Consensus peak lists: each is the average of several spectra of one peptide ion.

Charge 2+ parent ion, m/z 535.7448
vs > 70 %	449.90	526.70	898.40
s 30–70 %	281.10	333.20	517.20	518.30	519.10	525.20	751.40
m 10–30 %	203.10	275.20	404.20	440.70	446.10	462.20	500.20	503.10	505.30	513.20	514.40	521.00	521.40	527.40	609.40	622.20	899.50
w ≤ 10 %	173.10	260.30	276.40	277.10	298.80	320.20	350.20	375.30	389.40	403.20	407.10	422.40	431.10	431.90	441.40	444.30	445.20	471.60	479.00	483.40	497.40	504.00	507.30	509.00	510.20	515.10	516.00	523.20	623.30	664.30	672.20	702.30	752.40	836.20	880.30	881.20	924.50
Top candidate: TAFETDC(cam)VK (0.99)
Modified residues: carbamidomethylation on C7 | Formula: C45H71N11O17S | Explained intensity: 37% | Taxon: Schizosaccharomyces pombe | Order not shown by the fragments: T1-A2, D6-V8
Annotated peaks:
173.10,b2
320.20,b3
431.10,b4-H2O
449.90,y7++
521.00,y4
526.70,precursor-H2O++
622.20,y5
623.30,y5 iso1
751.40,y6
752.40,y6 iso1
880.30,y7-H2O
881.20,y7-H2O iso1
898.40,y7
899.50,y7 iso1
924.50,b8

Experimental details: The sample was prepared from Schizosaccharomyces pombe. Precursors were fragmented using CID. MS2 resolution: low (0.5 m/z tolerance).